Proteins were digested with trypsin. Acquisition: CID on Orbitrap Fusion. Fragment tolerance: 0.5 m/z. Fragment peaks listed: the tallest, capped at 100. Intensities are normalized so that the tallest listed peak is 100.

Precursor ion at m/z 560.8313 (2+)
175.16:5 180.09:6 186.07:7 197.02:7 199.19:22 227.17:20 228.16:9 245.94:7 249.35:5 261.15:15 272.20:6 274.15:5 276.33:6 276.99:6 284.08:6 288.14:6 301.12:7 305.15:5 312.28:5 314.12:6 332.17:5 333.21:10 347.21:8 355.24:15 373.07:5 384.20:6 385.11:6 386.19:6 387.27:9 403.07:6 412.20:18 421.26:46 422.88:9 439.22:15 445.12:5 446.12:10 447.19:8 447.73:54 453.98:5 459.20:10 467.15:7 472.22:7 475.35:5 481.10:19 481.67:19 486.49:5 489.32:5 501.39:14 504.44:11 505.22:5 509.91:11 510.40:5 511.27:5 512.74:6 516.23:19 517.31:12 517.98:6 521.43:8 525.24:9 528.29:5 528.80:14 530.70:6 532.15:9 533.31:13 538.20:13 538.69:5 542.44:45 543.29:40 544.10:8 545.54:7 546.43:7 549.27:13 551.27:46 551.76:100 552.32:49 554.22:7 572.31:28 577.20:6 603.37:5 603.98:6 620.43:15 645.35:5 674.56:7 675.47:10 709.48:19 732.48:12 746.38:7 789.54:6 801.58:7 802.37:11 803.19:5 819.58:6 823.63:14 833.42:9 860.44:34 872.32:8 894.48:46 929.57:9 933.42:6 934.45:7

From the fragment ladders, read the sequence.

Precursor m/z 560.8313, charge 2+, neutral mass 1119.648 Da.

We read the y series from the C-terminus, starting from water plus a proton (19.018):
y1 175.16: +156.14 = R
y2 288.14: +112.98 = L/I
y3 387.27: +99.13 = V
y4 501.39: +114.12 = N
y5 572.31: +70.92 = A
y6 709.48: +137.17 = H
y7 823.63: +114.15 = N
y8 894.48: +70.85 = A
Whole peptide (MH+) minus the last y ion: 226.18 = maybe E + P, or L/I + L/I; order not shown

With a proton (1.007) as the starting point, the b ladder from the N-terminus reads:
b2 227.17: +226.16 = maybe E + P, or L/I + L/I; order not shown
b4 412.20: +185.03 = maybe A + N, or G + K/Q; order not shown
b5 549.27: +137.07 = H
b6 620.43: +71.16 = A
b8 833.42: +212.99 = maybe G + R, or N + V; order not shown
MH+ minus water minus the last b ion: 269.22 = maybe L/I + R; order not shown

Partial sequence: {226.16}ANHANVLR. Leu and Ile weigh the same, so both are written L.

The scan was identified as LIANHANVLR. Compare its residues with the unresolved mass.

226.16 Da is LI, whose residues add up to 226.168.
Peptide mass: 1119.651 Da (calculated).

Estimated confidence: secure
Fragment ions:
ion	m/z
p-H2O++	551.76
y8++	447.73
y8	894.48
y5	572.31
a2	199.19
b2	227.17
y6	709.48
b4	412.20
y6++	355.24
b6	620.43
y7	823.63
y4	501.39
b5	549.27
y9++	504.44
y3	387.27
b8	833.42
b9-NH3	929.57
a4	384.20
y2	288.14
b6-NH3	603.37
y1	175.16